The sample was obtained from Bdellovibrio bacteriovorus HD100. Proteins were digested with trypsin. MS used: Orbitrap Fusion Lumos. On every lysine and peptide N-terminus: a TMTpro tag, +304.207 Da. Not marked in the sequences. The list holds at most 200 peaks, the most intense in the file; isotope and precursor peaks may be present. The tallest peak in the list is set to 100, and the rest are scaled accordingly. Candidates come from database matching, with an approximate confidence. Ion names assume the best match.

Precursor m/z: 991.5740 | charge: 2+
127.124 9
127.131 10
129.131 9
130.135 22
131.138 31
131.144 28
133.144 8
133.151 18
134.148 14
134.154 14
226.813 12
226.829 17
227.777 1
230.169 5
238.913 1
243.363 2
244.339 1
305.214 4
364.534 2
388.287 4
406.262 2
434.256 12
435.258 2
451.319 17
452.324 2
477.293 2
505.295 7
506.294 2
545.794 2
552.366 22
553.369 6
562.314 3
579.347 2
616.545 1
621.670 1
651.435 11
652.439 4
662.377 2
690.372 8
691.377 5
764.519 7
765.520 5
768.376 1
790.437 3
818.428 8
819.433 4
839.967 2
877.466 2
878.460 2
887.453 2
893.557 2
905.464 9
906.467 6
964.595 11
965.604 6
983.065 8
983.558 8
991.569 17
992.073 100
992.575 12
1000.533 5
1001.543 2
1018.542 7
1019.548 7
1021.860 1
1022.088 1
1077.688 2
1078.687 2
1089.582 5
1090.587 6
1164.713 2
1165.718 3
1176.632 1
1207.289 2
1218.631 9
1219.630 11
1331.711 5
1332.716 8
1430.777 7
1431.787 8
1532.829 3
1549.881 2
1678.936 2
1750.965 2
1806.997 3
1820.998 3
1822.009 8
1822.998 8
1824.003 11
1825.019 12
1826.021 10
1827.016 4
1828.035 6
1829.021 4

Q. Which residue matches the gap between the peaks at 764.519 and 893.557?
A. gap=129.038; residue=glutamate (E); residue mass=129.043

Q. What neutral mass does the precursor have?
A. 1981.133 Da; that is (m/z − 1.00728) times 2.

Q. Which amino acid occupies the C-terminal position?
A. Lysine, i.e. K.

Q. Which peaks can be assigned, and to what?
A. 451.319 y1, 552.366 y2, 651.435 y3, 764.519 y4, 893.557 y5, 964.595 y6, 1077.688 y7, 1164.713 y8, 434.256 b1, 505.295 b2, 562.314 b3, 690.372 b4, 818.428 b5, 905.464 b6, 1018.542 b7, 1089.582 b8, 1218.631 b9, 1331.711 b10, 1430.777 b11, 887.453 b6-H2O, 1000.533 b7-H2O, 406.262 a1, 477.293 a2, 662.377 a4, 790.437 a5, 877.466 a6, 983.065 precursor-NH3²⁺, 991.569 precursor²⁺, 305.214 whole tag, 127.124 tag reporter, 127.131 tag reporter, 129.131 tag reporter, 130.135 tag reporter, 131.138 tag reporter, 131.144 tag reporter, 133.144 tag reporter, 133.151 tag reporter, 134.148 tag reporter, 134.154 tag reporter, 435.258 b1 iso1, 452.324 y1 iso1, 506.294 b2 iso1, 553.369 y2 iso1, 652.439 y3 iso1, 691.377 b4 iso1, 765.520 y4 iso1, 819.433 b5 iso1, 906.467 b6 iso1, 965.604 y6 iso1, 983.558 precursor-NH3²⁺ iso1, 1001.543 b7-H2O iso1, 1019.548 b7 iso1, 1078.687 y7 iso1, 1090.587 b8 iso1, 1165.718 y8 iso1, 1219.630 b9 iso1, 1332.716 b10 iso1, 1431.787 b11 iso1

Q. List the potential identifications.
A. {"EAGQQSIAELVTK": 0.99}

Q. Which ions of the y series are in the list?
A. y1, y2, y3, y4, y5, y6, y7 and y8.

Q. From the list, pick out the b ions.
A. b1, b2, b3, b4, b5, b6, b7, b8, b9, b10 and b11.

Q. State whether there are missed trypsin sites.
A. Zero missed sites.